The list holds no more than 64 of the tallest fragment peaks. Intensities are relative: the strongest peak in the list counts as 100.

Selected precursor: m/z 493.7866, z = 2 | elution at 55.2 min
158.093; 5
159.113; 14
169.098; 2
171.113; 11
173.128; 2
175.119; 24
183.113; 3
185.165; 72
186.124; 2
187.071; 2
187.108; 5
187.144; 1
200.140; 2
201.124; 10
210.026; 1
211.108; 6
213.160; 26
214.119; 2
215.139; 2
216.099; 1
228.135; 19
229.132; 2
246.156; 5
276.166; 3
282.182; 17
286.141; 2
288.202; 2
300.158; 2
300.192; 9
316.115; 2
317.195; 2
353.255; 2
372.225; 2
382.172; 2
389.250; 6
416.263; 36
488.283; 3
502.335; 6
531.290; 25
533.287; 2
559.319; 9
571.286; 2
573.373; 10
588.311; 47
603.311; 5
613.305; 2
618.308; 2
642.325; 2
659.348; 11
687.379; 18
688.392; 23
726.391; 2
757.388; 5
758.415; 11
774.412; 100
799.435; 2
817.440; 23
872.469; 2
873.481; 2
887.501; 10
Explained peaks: 158.093 [y1-17], 159.113 [internal SV-28], 169.098 [internal SV-18], 171.113 [internal GI], 173.128 [internal IS-28], 175.119 [y1], 183.113 [internal IS-18], 185.165 [a2], 187.108 [internal SV], 201.124 [internal IS], 213.160 [b2], 229.132 [y2-17], 246.156 [y2], 282.182 [b3-18], 286.141 [internal DGI], 300.192 [b3], 416.263 [y4], 531.290 [y5], 571.286 [y6-17], 588.311 [y6], 687.379 [y7], 757.388 [y8-17], 774.412 [y8], 887.501 [y9]
Sequence: VISVGDGIAR (99%)
PTMs: none; Chemical formula: C42H75N13O14; Theoretical neutral mass: 985.5556 Da; Precursor error: +3.0 ppm; Explained intensity: 72%

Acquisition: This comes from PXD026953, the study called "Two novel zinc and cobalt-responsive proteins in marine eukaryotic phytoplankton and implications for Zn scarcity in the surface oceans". The sample: organism: Thalassiosira pseudonana; strain: CCMP1335; material: whole cells; treatment: cobalt added (no zinc); time: log phase; medium: EDTA-buffered trace metal seawater medium. Proteolysis was carried out with trypsin. What were the spectra measured on? Q Exactive.